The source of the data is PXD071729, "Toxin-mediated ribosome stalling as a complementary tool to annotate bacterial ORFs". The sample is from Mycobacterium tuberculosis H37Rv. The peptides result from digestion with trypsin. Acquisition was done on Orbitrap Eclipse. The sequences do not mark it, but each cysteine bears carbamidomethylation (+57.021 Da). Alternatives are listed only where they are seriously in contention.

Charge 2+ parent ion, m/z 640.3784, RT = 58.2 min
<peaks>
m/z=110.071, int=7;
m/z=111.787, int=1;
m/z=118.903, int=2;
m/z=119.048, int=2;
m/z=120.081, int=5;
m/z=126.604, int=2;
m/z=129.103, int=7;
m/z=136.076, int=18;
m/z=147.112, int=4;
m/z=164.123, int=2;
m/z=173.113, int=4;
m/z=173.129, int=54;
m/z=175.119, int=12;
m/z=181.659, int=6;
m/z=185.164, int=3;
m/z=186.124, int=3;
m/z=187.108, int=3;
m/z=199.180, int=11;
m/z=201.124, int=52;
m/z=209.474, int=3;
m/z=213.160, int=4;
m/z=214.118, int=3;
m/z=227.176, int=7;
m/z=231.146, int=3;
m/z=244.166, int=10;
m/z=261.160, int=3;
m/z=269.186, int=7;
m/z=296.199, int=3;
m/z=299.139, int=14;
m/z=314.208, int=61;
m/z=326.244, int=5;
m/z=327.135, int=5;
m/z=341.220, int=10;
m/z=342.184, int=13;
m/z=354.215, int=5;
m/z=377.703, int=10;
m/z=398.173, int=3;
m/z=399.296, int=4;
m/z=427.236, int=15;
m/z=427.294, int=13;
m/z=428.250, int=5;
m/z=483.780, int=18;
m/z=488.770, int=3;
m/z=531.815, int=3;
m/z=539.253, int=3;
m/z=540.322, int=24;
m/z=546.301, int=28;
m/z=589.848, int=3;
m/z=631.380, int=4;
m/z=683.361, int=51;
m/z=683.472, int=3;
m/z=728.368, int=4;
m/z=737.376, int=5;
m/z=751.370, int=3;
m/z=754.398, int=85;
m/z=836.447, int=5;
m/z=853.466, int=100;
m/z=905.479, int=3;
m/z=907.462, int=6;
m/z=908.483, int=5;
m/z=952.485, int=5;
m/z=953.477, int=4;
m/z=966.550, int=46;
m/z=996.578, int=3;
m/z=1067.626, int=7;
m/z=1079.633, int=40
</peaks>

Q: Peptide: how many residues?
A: The peptide is 12 residues long.

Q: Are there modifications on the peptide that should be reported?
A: No, nothing to report.

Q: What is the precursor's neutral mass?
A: 1278.742 Da, which is the difference m/z − 1.00728 multiplied by 2.

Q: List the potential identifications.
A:
1. TVLIVAHGNSLR [confident, 99%]

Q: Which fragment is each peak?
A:
- 175.119: y1
- 546.301: y5
- 683.361: y6
- 342.184: y6++
- 754.398: y7
- 377.703: y7++
- 853.466: y8
- 427.236: y8++
- 966.550: y9
- 483.780: y9++
- 1079.633: y10
- 540.322: y10++
- 201.124: b2
- 314.208: b3
- 427.294: b4
- 737.376: y7-NH3
- 836.447: y8-NH3
- 296.199: b3-H2O
- 173.129: a2
- 399.296: a4
- 631.380: parent-H2O++
- 185.164: internal VL-CO
- 199.180: internal LI-CO
- 213.160: internal VL
- 227.176: internal LI
- 326.244: internal VLI
- 110.071: immonium H

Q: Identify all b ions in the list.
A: b2, b3 and b4.

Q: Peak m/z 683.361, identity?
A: m/z 683.361 is labelled y6, which refers to the last 6 residues (HGNSLR), charge 1+.

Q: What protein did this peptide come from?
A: 2,3-bisphosphoglycerate-dependent phosphoglycerate mutase (gpmA, P9WIC9), residues 177 to 188.